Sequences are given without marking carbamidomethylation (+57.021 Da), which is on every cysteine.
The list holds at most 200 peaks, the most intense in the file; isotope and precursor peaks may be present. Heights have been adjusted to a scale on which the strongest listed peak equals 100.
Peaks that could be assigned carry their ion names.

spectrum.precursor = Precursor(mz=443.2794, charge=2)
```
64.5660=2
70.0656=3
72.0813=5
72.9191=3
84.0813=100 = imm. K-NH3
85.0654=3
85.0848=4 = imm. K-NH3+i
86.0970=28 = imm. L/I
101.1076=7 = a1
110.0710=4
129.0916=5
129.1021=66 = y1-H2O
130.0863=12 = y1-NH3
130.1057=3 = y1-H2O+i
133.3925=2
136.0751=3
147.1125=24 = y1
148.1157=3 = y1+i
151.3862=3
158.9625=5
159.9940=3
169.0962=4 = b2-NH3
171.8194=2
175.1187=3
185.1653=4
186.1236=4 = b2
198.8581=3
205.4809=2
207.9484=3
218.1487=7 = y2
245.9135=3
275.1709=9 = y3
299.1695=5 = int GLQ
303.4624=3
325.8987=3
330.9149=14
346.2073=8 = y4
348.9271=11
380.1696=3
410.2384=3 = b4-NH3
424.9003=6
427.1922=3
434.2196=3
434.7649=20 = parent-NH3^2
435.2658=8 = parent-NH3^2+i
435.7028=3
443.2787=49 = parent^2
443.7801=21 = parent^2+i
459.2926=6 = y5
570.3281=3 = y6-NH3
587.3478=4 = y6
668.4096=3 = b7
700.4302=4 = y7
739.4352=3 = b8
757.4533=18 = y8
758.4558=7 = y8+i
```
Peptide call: KGLQLAGAK (0.99)
PTMs: none
Formula: C39H72N12O11
Precursor mass error: -0.1 ppm
Explained intensity: 80%
Cleavages seen: 8 of 8
Species: Bacillus atrophaeus

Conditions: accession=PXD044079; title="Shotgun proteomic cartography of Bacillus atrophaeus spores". Sample from Bacillus atrophaeus ATCC 9372. Sample details: strain: ATCC 9372; material: spores; extract: SDS-PAGE single band, trypsin digest. Proteins were subjected to digestion with trypsin. Note that the instrument was Q Exactive HF.